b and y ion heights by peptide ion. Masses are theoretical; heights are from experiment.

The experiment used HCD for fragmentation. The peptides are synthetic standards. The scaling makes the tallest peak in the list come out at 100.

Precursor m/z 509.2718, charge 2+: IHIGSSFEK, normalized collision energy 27
147.113 <6> [y(1)]; 251.150 <74> [b(2)]; 276.155 <3> [y(2)]; 364.234 <20> [b(3)]; 421.256 <1> [b(4)]; 423.224 <2> [y(3)]; 452.730 <98> [y(8)^2+]; 510.256 <2> [y(4)]; 595.320 <1> [b(6)]; 597.288 <3> [y(5)]
654.309 <46> [y(6)]; 742.388 <2> [b(7)]; 767.393 <100> [y(7)]; 871.431 <5> [b(8)]; 904.452 <4> [y(8)]

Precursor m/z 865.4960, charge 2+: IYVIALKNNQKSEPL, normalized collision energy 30
132.102 <5> [y(1)]; 229.155 <100> [y(2)]; 277.155 <66> [b(2)]; 358.197 <2> [y(3)]; 376.223 <47> [b(3)]; 489.307 <7> [b(4)]; 560.344 <19> [b(5)]; 573.324 <7> [y(5)]; 585.828 <2> [y(10)^2+]; 621.346 <4> [y(11)^2+]
673.428 <6> [b(6)]; 677.888 <11> [y(12)^2+]; 686.901 <7> [b(12)^2+]; 727.422 <8> [y(13)^2+]; 751.422 <19> [b(13)^2+]; 799.949 <5> [b(14)^2+]; 808.954 <5> [y(14)^2+]; 815.426 <2> [y(7)]; 915.566 <2> [b(8)]; 929.469 <8> [y(8)]
1029.609 <2> [b(9)]; 1057.564 <12> [y(9)]; 1157.668 <4> [b(10)]; 1170.648 <9> [y(10)]; 1241.685 <14> [y(11)]; 1285.763 <3> [b(11)]; 1354.769 <7> [y(12)]; 1372.795 <2> [b(12)]; 1453.837 <3> [y(13)]; 1501.837 <14> [b(13)]

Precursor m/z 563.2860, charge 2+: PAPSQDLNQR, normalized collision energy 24
169.097 <12> [b(2)]; 417.220 <1> [y(3)]; 479.241 <100> [y(8)^2+]; 514.760 <9> [y(9)^2+]; 530.305 <2> [y(4)]; 645.331 <3> [y(5)]; 773.390 <3> [y(6)]; 860.422 <4> [y(7)]; 957.475 <26> [y(8)]; 1028.512 <2> [y(9)]

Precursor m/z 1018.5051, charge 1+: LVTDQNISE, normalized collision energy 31
213.160 <48> [b(2)]; 235.092 <14> [y(2)]; 314.207 <18> [b(3)]; 429.234 <27> [b(4)]; 557.293 <38> [b(5)]; 671.336 <100> [b(6)]; 784.420 <63> [b(7)]

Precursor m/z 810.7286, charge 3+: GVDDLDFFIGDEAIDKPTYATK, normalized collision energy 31
147.113 <22> [y(1)]; 157.097 <85> [b(2)]; 248.160 <29> [y(2)]; 272.124 <38> [b(3)]; 319.198 <24> [y(3)]; 387.151 <40> [b(4)]; 482.261 <8> [y(4)]; 500.235 <17> [b(5)]; 554.306 <13> [y(10)^2+]; 583.309 <5> [y(5)]
615.262 <8> [b(6)]; 618.827 <14> [y(11)^2+]; 676.341 <19> [y(12)^2+]; 680.361 <100> [y(6)]; 704.851 <77> [y(13)^2+]; 761.393 <69> [y(14)^2+]; 808.456 <58> [y(7)]; 834.928 <64> [y(15)^2+]; 908.462 <50> [y(16)^2+]; 923.483 <55> [y(8)]
965.975 <54> [y(17)^2+]; 1022.517 <20> [y(18)^2+]; 1036.567 <35> [y(9)]; 1080.031 <11> [y(19)^2+]; 1107.604 <32> [y(10)]; 1137.544 <21> [y(20)^2+]; 1236.647 <22> [y(11)]; 1351.674 <15> [y(12)]; 1408.695 <78> [y(13)]; 1521.780 <29> [y(14)]
1668.848 <9> [y(15)]

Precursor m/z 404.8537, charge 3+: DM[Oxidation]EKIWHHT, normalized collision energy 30
120.066 <76> [y(1)]; 129.066 <3> [y(2)^2+]; 197.595 <5> [y(3)^2+]; 257.124 <100> [y(2)]; 263.070 <23> [b(2)]; 290.635 <17> [y(4)^2+]; 347.177 <18> [y(5)^2+]; 392.112 <12> [b(3)]; 394.183 <72> [y(3)]; 411.224 <25> [y(6)^2+]
475.746 <34> [y(7)^2+]; 520.207 <7> [b(4)]; 549.263 <14> [y(8)^2+]; 580.263 <50> [y(4)]; 633.291 <8> [b(5)]; 693.347 <21> [y(5)]; 821.442 <6> [y(6)]

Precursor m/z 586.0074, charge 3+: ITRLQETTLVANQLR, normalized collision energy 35
175.119 <35> [y(1)]; 215.139 <9> [b(2)]; 288.203 <8> [y(2)]; 371.240 <3> [b(3)]; 416.262 <8> [y(3)]; 421.740 <4> [b(7)^2+]; 530.305 <31> [y(4)]; 601.342 <100> [y(5)]; 612.383 <9> [b(5)]; 700.410 <76> [y(6)]
741.425 <17> [b(6)]; 813.494 <25> [y(7)]; 821.965 <6> [y(14)^2+]; 842.473 <8> [b(7)]; 914.542 <10> [y(8)]; 943.521 <30> [b(8)]; 1056.605 <18> [b(9)]

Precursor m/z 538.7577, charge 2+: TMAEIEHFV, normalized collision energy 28
118.086 <4> [y(1)]; 233.095 <35> [b(2)]; 265.155 <4> [y(2)]; 304.133 <8> [b(3)]; 402.214 <20> [y(3)]; 406.684 <2> [b(7)^2+]; 433.175 <4> [b(4)]; 531.256 <7> [y(4)]; 644.340 <12> [y(5)]; 773.383 <17> [y(6)]
812.361 <2> [b(7)]; 844.420 <100> [y(7)]; 975.460 <6> [y(8)]

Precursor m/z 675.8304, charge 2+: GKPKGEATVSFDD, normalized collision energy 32
134.045 <30> [y(1)]; 249.072 <100> [y(2)]; 396.140 <37> [y(3)]; 434.748 <21> [b(9)^2+]; 478.264 <35> [b(10)^2+]; 551.798 <15> [b(11)^2+]; 609.312 <54> [b(12)^2+]; 668.373 <23> [b(7)]; 769.420 <28> [b(8)]; 868.489 <97> [b(9)]
955.521 <64> [b(10)]; 1102.589 <34> [b(11)]

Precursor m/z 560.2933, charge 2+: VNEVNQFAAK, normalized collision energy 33
147.113 <30> [y(1)]; 214.119 <69> [b(2)]; 218.150 <34> [y(2)]; 289.187 <31> [y(3)]; 343.161 <54> [b(3)]; 436.255 <44> [y(4)]; 442.230 <1> [b(4)]; 564.314 <18> [y(5)]; 678.357 <100> [y(6)]; 684.331 <1> [b(6)]
777.425 <64> [y(7)]; 906.468 <53> [y(8)]; 1020.511 <32> [y(9)]

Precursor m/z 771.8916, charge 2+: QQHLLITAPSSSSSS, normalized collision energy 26
193.082 <12> [y(2)]; 257.124 <1> [b(2)]; 280.114 <7> [y(3)]; 367.146 <5> [y(4)]; 453.264 <4> [b(8)^2+]; 454.178 <8> [y(5)]; 501.790 <3> [b(9)^2+]; 507.267 <9> [b(4)]; 541.210 <3> [y(6)]; 545.306 <6> [b(10)^2+]
588.822 <2> [b(11)^2+]; 620.352 <18> [b(5)]; 632.338 <3> [b(12)^2+]; 638.263 <100> [y(7)]; 675.854 <4> [b(13)^2+]; 709.300 <22> [y(8)]; 719.370 <4> [b(14)^2+]; 733.436 <33> [b(6)]; 810.348 <12> [y(9)]; 834.483 <16> [b(7)]
905.520 <59> [b(8)]; 923.432 <5> [y(10)]; 1002.573 <2> [b(9)]; 1036.516 <1> [y(11)]; 1089.605 <5> [b(10)]; 1176.637 <5> [b(11)]; 1263.669 <4> [b(12)]; 1350.701 <2> [b(13)]

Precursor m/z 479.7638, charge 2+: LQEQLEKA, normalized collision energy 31
218.150 <72> [y(2)]; 242.150 <92> [b(2)]; 294.671 <1> [y(5)^2+]; 347.193 <37> [y(3)]; 371.193 <67> [b(3)]; 423.222 <7> [y(7)^2+]; 435.240 <4> [b(7)^2+]; 460.277 <36> [y(4)]; 588.335 <21> [y(5)]; 612.335 <5> [b(5)]
717.378 <100> [y(6)]; 845.436 <30> [y(7)]; 869.473 <13> [b(7)]